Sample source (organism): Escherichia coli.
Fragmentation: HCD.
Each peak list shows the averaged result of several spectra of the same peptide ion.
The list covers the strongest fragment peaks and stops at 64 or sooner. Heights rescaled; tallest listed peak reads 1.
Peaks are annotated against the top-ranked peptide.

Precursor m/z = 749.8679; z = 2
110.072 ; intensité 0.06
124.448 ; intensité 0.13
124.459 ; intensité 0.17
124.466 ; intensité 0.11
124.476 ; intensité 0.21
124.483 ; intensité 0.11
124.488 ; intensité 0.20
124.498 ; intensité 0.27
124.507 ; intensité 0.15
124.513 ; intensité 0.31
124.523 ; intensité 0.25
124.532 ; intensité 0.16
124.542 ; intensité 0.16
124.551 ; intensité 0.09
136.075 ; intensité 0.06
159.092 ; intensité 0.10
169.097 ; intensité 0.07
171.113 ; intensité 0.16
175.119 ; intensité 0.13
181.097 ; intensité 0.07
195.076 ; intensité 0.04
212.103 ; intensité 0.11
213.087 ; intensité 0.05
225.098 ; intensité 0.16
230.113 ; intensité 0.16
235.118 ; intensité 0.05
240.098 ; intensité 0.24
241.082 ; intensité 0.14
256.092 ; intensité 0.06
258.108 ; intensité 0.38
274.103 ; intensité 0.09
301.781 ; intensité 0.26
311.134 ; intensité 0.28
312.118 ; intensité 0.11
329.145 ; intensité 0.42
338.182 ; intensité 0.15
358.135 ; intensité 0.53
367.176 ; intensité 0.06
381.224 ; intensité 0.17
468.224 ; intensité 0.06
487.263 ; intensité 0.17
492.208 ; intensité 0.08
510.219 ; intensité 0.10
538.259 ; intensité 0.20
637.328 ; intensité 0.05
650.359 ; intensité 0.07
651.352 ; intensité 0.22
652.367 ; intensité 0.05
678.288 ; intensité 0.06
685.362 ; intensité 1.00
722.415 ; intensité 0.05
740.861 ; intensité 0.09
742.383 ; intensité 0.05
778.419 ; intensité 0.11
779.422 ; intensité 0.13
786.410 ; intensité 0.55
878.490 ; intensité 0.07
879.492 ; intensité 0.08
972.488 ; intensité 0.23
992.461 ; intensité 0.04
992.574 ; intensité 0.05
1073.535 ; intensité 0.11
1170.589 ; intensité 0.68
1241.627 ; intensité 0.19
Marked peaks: 175.119 [y1+ +R] | 487.263 [y4+ +PNT] | 685.362 [y6+ +PT] | 786.410 [y7+ +T] | 972.488 [y8+ +W] | 1073.535 [y9+ +T] | 1170.589 [y10+ +P] | 1241.627 [y11+ +A] | 258.108 [b2+ +QE] | 329.145 [b3+ +A] | 240.098 [b2-H2O+] | 241.082 [b2-NH3+] | 311.134 [b3-H2O+] | 312.118 [b3-NH3+] | 510.219 [b5-NH3+] | 230.113 [a2+] | 740.861 [precursor-H2O++] | 169.097 [internal AP] | 212.103 [internal PN] | 159.092 [W immonium]
Peptide matches:
  QEAPTWTPTPNTR: 99%
Mods: none; Molecular formula: C65H99N19O22; Calculated monoisotopic mass: 1497.7212 Da; Intensity explained: 48%; Bonds covered: 8 of 12; Protein match: Probable L,D-transpeptidase ErfK/SrfK (erfK, P39176); Species: Escherichia coli; Order not fixed by the main ion series: Q1-E2, P8-T9, P10-T12